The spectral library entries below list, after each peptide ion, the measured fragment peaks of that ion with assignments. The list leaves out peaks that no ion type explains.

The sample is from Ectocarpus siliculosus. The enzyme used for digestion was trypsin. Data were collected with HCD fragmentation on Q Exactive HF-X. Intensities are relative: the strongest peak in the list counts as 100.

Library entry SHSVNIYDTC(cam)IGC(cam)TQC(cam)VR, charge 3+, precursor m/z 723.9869
171.113	2	internal-IG
175.119	12	y1
200.140	6	internal-NI-CO
217.082	3	internal-DT
218.059	3	internal-GC(cam)
225.098	9	b2
228.134	2	internal-NI
246.127	6	internal-C(cam)I-CO
262.087	4	internal-TC(cam)
274.123	2	internal-C(cam)I
274.188	5	y2
279.098	10	internal-YD
294.120	2	b3-H2O
301.151	2	internal-SVN
312.130	3	b3
323.162	2	y5-H2O^2+
362.134	3	internal-YDT-H2O
380.148	2	internal-YDT
392.179	2	internal-IYD
393.189	4	b4-H2O
401.196	3	b7^2+
411.200	3	b4
412.181	3	y6^2+
434.217	11	y3
458.711	4	b8^2+
497.234	3	y8^2+
500.229	4	b9-H2O^2+
509.236	7	b9^2+
525.241	12	b5
562.276	13	y4
610.332	4	a6
620.315	8	b6-H2O
638.325	38	b6
663.324	21	y5
783.378	2	b7-H2O
801.388	14	b7
823.354	22	y6
862.371	2	y7-H2O
863.342	4	y7-NH3
880.376	100	y7
916.416	13	b8
993.460	26	y8
999.453	8	b9-H2O
1000.439	4	b9-NH3
1017.465	8	b9
1149.507	2	a10
1153.490	9	y9
1159.482	5	b10-H2O
1177.493	10	b10
1254.532	3	y10
1290.583	2	b11
1369.565	4	y11
Reliability: 99%

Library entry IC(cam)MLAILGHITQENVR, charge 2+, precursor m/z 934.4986
133.043	6	immonium C(cam)
171.114	6	internal-LG
175.120	25	y1
215.141	7	internal-IT
244.093	6	internal-EN
258.111	6	internal-QE
274.122	38	b2
292.079	9	internal-C(cam)M
298.213	9	internal-LAI
316.170	6	internal-MLA
388.232	7	y3
405.162	49	b3
429.253	8	internal-MLAI
476.200	29	internal-C(cam)MLA
490.257	6	y8-NH3^2+
517.271	6	y4
518.248	12	b4
561.288	11	a5
589.282	44	b5
640.360	6	y11^2+
674.378	7	a6
702.362	21	b6
732.424	7	y13^2+
746.383	28	y6
797.938	10	y14^2+
859.472	20	y7
877.954	8	y15^2+
878.458	12	y15^2+ M+1
925.984	7	prec-NH3^2+
996.525	37	y8
1009.525	9	b9
1036.507	7	y9-NH3
1053.545	100	y9
1166.630	71	y10
1279.712	31	y11
1350.749	38	y12
1463.855	9	y13
1594.860	12	y14
Reliability: 99%

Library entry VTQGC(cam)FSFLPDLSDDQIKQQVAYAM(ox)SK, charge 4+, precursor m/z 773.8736
213.087	45	internal-PD
233.165	31	internal-FL-CO
234.145	10	y2
244.093	12	internal-DQ
261.159	14	internal-FL
326.168	14	internal-LPD
381.179	11	y3
452.218	18	y4
528.228	11	b5-H2O
615.279	24	y5
622.318	11	y6-CH4SO
643.256	11	internal-PDLSDD
685.000	35	y18^3+
686.319	43	y6
697.356	8	y12-NH3^2+
762.316	24	b7-H2O
763.375	10	y13^2+
780.337	12	b7
785.390	20	y7
812.403	10	y14-NH3^2+
820.897	12	y14^2+
821.399	13	y14^2+ M+1
832.413	14	y15-CH4SO^2+
855.911	8	y15-NH3^2+
856.413	11	y15-NH3^2+ M+1
864.411	30	y15^2+
909.384	21	b8-H2O
913.447	17	y8
920.953	29	y16^2+
927.402	28	b8
969.952	9	y17-NH3^2+
978.474	32	y17^2+
995.002	38	y18-CH4SO^2+
1017.992	10	b18-NH3^2+
1018.503	21	y18-NH3^2+
1022.476	14	b9-H2O
1023.487	16	y9-H2O
1026.998	100	y18^2+
1040.492	17	b9
1041.495	26	y9
1169.596	16	y10
Reliability: 99%

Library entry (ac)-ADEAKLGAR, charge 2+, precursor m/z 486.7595
84.045	5	immonium E-H2O
84.082	56	immonium K-NH3
86.097	100	immonium L/I
88.040	3	immonium D
102.055	7	immonium E
112.087	3	immonium R-NH3
114.056	8	b1
157.109	4	y1-H2O
175.120	14	y1
229.082	9	b2
303.179	10	y3
308.201	6	y6^2+
358.127	9	b3
363.716	5	y7-H2O^2+
372.721	5	y7^2+
416.263	13	y4
429.161	3	b4
430.237	10	y8^2+
544.359	11	y5
615.394	12	y6
744.435	3	y7
Reliability: 99%